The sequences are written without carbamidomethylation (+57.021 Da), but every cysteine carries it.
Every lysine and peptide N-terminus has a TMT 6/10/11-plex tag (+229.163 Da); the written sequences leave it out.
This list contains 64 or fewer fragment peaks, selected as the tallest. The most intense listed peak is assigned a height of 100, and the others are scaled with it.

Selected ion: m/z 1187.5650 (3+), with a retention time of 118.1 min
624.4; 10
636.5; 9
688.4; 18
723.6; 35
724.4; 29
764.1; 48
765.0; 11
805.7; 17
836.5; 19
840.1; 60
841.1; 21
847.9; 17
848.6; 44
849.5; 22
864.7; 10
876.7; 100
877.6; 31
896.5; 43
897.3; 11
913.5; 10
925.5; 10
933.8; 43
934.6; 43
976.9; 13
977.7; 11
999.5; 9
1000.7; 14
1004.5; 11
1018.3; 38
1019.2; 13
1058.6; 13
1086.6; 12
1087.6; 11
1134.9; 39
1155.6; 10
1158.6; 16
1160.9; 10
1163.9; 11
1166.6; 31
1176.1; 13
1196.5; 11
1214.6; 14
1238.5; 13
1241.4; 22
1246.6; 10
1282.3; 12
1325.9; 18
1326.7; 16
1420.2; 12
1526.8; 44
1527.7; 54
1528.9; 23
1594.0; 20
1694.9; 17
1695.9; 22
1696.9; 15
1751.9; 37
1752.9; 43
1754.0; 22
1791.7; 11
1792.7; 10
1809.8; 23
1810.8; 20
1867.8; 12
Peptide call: NSMHVDM(+15.99)ADEAYSIGPAPSQQSYLSMEK, probability 75%; else NSM(+15.99)HVDMADEAYSIGPAPSQQSYLSMEK, probability 25%
Protein: Methylcrotonoyl-CoA carboxylase subunit alpha, mitochondrial (MCCC1, Q96RQ3)
Fragment assignments (first sequence): {"y14++": 876.7, "y11++": 764.1, "y11": 1526.8, "y14 iso1": 1752.9, "b14-H2O++ or b6-NH3": 896.5, "b17++": 1018.3, "y14": 1751.9, "y4": 723.6, "b14": 1809.8, "y13 iso1": 1695.9, "b14 iso1": 1810.8, "y5": 836.5, "b10++": 688.4, "y13": 1694.9, "b12++": 805.7, "y25+++": 1000.7, "y8": 1214.6, "y16++": 976.9, "b21++": 1238.5, "y7": 1086.6, "b9": 1246.6, "b6": 913.5, "y3": 636.5, "y6": 999.5}

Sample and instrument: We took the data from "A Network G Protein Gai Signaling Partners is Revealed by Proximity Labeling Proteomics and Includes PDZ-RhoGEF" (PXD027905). The sample is from Homo sapiens. Proteins were proteolysed with trypsin. Instrument: Orbitrap Fusion (fragmentation by CID). Fragment tolerance: 0.5 m/z.